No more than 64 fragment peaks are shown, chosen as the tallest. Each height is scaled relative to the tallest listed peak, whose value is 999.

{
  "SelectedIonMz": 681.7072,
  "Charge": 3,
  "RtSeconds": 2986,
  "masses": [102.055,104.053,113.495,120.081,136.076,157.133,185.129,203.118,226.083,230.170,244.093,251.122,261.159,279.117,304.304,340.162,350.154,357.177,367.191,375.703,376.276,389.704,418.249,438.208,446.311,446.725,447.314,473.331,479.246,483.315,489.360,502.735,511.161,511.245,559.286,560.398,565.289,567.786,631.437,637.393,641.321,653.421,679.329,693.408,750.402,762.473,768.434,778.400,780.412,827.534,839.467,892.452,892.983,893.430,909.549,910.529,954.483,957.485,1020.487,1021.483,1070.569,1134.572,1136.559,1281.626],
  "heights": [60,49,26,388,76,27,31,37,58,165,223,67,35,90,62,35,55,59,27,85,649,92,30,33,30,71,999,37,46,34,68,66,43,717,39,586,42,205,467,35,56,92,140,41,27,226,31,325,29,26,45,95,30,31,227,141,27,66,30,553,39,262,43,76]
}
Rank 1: (tmt)-TSM(ox)NVNEIFMAIAK(tmt) (99%)
PTMs: a TMT 6/10/11-plex tag on the N-terminus, oxidation on M3 and a TMT 6/10/11-plex tag on K14
Calculated monoisotopic mass: 2042.0946 Da
Backbone bonds with an ion: 12 of 13
From protein: small monomeric GTPase (Rab5a, A0A8I5ZS76)
Organism: Rattus norvegicus
Neutral mass: 2042.100 Da
Residues the ladder does not order: T1-S2
Fragment matches:
* 376.276 = y1
* 447.314 = y2
* 560.398 = y3
* 631.437 = y4
* 762.473 = y5
* 909.549 = y6
* 418.249 = b2
* 565.289 = b3
* 679.329 = b4
* 778.400 = b5
* 892.452 = b6
* 1021.483 = b7
* 1134.572 = b8
* 1281.626 = b9
* 957.485 = b7-CH4SO
* 1070.569 = b8-CH4SO
* 750.402 = a5
* 157.133 = int AI-CO
* 185.129 = int AI
* 226.083 = int NE-H2O
* 244.093 = int NE
* 251.122 = int FM-CO
* 261.159 = int IF
* 279.117 = int FM
* 350.154 = int FMA
* 357.177 = int NEI
* 102.055 = imm. E
* 104.053 = imm. M
* 120.081 = imm. F
* 230.170 = cleaved tag

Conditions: Organism: Rattus norvegicus. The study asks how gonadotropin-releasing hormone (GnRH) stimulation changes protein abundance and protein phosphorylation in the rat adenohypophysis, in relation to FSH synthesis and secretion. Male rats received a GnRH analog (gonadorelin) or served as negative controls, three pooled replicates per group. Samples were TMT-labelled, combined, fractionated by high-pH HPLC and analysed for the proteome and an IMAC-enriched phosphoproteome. Experimental condition: material: adenohypophysis; multiplexed conditions: negative control and GnRH (gonadorelin) treated. Protease for the digest: trypsin. The instrument was Q Exactive HF, and the fragmentation method was HCD.